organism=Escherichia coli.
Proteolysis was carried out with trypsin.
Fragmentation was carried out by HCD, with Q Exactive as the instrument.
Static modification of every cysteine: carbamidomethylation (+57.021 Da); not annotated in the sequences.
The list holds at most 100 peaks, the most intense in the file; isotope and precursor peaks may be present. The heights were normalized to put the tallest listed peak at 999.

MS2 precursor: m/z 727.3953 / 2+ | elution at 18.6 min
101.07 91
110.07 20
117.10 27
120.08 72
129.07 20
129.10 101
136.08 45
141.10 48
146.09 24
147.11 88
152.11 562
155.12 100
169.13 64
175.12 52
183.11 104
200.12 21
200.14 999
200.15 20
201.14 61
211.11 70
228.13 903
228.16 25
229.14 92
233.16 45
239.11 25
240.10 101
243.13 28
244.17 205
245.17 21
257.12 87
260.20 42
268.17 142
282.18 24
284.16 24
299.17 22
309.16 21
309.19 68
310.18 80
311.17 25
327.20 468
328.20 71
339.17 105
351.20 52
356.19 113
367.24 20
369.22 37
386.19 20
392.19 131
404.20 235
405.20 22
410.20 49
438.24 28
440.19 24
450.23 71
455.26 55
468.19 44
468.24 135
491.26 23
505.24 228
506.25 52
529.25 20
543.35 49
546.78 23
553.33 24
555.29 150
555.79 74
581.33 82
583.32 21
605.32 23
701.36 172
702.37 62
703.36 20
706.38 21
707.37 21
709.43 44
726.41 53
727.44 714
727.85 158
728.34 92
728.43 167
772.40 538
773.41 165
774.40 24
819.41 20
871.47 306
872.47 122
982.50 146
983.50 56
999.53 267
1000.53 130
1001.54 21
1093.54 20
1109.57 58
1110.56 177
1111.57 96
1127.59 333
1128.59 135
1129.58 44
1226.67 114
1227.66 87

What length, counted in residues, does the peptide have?
Number of residues: 12.

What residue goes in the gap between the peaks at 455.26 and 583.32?
Subtraction gives 128.06, which matches the residue mass of glutamine (Q) (128.06).

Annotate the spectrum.
147.11: y1
244.17: y2
404.20: y3
505.24: y4
701.36: y5
772.40: y6
871.47: y7
999.53: y8
1127.59: y9
1226.67: y10
228.13: b2
327.20: b3
455.26: b4
583.32: b5
129.10: y1-H2O
386.19: y3-H2O
982.50: y8-NH3
491.26: y8-H2O 2+
1109.57: y9-H2O
1110.56: y9-NH3
555.29: y9-H2O 2+
605.32: y10-NH3 2+
211.11: b2-NH3
309.19: b3-H2O
310.18: b3-NH3
438.24: b4-NH3
200.14: a2
257.12: int. QQ
268.17: int. AK[Crotonyl]
299.17: int. QVA
356.19: int. VQQ
367.24: int. VAK[Crotonyl]
101.07: immonium Q
201.14: a2 iso1
229.14: b2 iso1
245.17: y2 iso1
328.20: b3 iso1
405.20: y3 iso1
506.25: y4 iso1
555.79: y9-H2O 2+ iso1
702.37: y5 iso1
773.41: y6 iso1
872.47: y7 iso1
983.50: y8-NH3 iso1
1000.53: y8 iso1
1001.54: y8 iso2
1111.57: y9-NH3 iso1
1128.59: y9 iso1
1129.58: y9 iso2
1227.66: y10 iso1

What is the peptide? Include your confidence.
NLVQQVAK[Crotonyl]TCPK - 0.99

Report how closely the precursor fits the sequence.
A theoretical m/z of 727.3952 puts the error at +0.1 ppm.

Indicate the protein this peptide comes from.
Malate dehydrogenase (mdh, P61891), residues 100 to 111.

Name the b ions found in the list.
b2, b3, b4 and b5.